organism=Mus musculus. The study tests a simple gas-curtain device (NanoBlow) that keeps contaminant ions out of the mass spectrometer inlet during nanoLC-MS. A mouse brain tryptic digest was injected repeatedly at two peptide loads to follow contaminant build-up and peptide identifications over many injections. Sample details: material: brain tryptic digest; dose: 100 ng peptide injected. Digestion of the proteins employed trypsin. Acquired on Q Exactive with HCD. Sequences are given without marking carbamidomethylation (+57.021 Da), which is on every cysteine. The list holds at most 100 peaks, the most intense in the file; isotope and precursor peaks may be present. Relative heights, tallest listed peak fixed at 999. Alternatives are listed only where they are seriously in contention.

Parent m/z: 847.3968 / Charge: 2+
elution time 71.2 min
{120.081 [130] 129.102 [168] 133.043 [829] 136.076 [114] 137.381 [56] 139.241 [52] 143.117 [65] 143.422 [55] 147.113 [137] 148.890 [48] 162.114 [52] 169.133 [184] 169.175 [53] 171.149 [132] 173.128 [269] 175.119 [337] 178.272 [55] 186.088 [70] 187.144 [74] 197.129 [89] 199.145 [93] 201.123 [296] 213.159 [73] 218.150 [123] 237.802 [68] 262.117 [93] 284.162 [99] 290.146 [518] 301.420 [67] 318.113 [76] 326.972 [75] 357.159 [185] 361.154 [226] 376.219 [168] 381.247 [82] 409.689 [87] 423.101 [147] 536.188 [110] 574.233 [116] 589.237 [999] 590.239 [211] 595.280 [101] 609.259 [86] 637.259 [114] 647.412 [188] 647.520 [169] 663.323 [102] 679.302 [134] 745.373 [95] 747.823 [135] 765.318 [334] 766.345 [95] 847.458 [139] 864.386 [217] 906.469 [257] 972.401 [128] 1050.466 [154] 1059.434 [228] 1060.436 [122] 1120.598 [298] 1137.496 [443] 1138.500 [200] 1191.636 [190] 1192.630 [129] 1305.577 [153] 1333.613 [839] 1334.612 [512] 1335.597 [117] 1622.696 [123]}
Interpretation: SLCPVSWVSAW(+15.99)DDR [medium, 70%]
Observed mass: 1692.779 Da
What each peak is: 133.043 (immonium C(cam)); 169.133 (PV-CO internal); 173.128 (a2); 175.119 (y1); 197.129 (PV internal); 201.123 (b2); 284.162 (PVS internal); 290.146 (y2); 357.159 (CPV internal); 361.154 (b3); 589.237 (y4-H2O); 590.239 (y4-H2O+i); 765.318 (y6); 864.386 (y7); 1050.466 (y8); 1137.496 (y9); 1138.500 (y9+i); 1333.613 (y11); 1334.612 (y11+i)